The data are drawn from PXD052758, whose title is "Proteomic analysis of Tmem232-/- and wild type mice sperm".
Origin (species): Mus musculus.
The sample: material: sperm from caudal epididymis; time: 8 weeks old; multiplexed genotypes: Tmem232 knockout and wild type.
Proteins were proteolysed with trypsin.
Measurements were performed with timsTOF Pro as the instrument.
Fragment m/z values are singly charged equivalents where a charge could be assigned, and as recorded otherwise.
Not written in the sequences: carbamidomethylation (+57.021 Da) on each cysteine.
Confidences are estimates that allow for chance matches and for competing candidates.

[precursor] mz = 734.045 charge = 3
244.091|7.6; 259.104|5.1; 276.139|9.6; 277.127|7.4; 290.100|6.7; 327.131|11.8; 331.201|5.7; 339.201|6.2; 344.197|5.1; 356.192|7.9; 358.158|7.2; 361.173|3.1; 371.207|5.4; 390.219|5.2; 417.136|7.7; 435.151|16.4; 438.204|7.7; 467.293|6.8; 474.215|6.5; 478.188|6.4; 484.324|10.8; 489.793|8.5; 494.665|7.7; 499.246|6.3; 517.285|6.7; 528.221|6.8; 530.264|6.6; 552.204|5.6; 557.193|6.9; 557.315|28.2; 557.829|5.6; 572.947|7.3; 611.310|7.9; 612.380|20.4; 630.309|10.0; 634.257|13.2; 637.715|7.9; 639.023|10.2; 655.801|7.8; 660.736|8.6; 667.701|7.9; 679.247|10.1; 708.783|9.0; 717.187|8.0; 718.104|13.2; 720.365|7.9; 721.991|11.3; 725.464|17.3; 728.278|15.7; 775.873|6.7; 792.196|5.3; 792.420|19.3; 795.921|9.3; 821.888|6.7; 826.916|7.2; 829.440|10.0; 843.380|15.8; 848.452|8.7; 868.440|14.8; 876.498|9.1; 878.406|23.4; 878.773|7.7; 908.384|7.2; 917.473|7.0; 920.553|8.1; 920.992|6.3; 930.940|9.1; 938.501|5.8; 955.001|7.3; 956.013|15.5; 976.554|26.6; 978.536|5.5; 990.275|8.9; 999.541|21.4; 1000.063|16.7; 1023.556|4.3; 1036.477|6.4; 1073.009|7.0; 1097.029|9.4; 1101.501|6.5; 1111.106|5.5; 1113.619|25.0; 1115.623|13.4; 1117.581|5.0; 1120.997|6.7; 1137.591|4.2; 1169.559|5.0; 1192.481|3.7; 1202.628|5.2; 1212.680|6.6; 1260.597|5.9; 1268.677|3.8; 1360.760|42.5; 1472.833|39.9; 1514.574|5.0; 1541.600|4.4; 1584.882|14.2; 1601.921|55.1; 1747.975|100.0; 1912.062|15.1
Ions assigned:
484.32  y4
612.38  y5 +Q
725.46  y6 +L
976.55  y9 +GGH
1113.62  y10 +H
557.32  y10 2+
1212.68  y11 +V
1472.83  y13 +LF
1747.98  y15 +FQ
956.01  y16 2+ +Y
999.54  y17 2+ +S
290.10  b3 +DSS
728.28  b6 +YFQ
467.29  y4-NH3
435.15  b4-H2O
339.20  internal LQP
Top candidate: DSSYFQLFVHGGHLQPVLR, probability 99%
Mods: none
Bond coverage: 10 of 18
From protein: tRNA (34-2'-O)-methyltransferase regulator WDR6 (Wdr6, Q99ME2)
Position in protein: 588-606
Protein's organism: Mus musculus
Neutral mass: 2199.113 Da